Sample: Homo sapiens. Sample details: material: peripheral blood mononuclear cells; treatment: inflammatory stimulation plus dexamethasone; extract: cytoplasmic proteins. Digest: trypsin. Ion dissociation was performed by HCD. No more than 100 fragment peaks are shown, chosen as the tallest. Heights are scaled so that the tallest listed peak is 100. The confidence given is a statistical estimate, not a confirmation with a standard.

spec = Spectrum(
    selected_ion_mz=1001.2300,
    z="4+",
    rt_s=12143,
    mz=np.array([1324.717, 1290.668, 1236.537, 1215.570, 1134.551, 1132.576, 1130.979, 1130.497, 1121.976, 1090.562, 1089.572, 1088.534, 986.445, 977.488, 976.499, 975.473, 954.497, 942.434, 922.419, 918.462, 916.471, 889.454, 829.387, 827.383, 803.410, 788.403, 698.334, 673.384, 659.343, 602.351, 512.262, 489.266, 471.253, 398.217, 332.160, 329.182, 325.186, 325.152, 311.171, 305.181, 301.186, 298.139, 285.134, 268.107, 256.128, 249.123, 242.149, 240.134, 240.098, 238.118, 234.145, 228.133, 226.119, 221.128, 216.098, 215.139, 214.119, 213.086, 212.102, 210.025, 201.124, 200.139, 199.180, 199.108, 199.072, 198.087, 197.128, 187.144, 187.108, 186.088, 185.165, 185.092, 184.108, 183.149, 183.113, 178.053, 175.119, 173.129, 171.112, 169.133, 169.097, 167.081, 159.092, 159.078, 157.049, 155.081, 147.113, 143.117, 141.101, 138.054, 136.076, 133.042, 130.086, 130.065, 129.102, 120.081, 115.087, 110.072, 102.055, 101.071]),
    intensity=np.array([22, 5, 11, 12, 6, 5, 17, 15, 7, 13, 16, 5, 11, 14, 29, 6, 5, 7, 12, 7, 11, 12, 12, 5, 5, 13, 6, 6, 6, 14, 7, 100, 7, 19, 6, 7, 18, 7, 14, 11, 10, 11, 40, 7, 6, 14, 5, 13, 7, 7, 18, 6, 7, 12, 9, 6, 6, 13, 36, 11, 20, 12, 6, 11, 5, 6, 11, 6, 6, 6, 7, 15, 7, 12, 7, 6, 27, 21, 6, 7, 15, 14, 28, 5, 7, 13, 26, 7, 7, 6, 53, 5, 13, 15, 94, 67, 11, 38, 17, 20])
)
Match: FHINWEDN[Deamidated]TEKLEDAESSNPNLQSLLSTDALPSASK 50%; else FHINWEDNTEKLEDAESSN[Deamidated]PNLQSLLSTDALPSASK 15%; else FHINWEDNTEKLEDAESSNPN[Deamidated]LQSLLSTDALPSASK 15%; else FHINWEDNTEKLEDAESSNPNLQSLLSTDALPSASK via the M+1 peak 10%
Organism: Homo sapiens | Precursor neutral mass: 4000.891 Da
Peak identities (first sequence): immonium Q 101.071, immonium E 102.055, immonium H 110.072, immonium F 120.081, y1-18 129.102, y1-17 130.086, y1 147.113, immonium W 159.092, y2 234.145, PSA-18 internal 238.118, PSA internal 256.128, b2 285.134, y3 305.181, LQS-18 internal 311.171, PNL internal 325.186, LQS internal 329.182, b3 398.217, y5-18 471.253, y5 489.266, b4 512.262, y6 602.351, y7 673.384, b5 698.334, y8 788.403, b6 827.383, b13^2 829.387, y9 889.454, b15^2 922.419, y10 976.499, y11 1089.572, b19-18^2 1121.976, b19^2 1130.979, b21^2 1236.537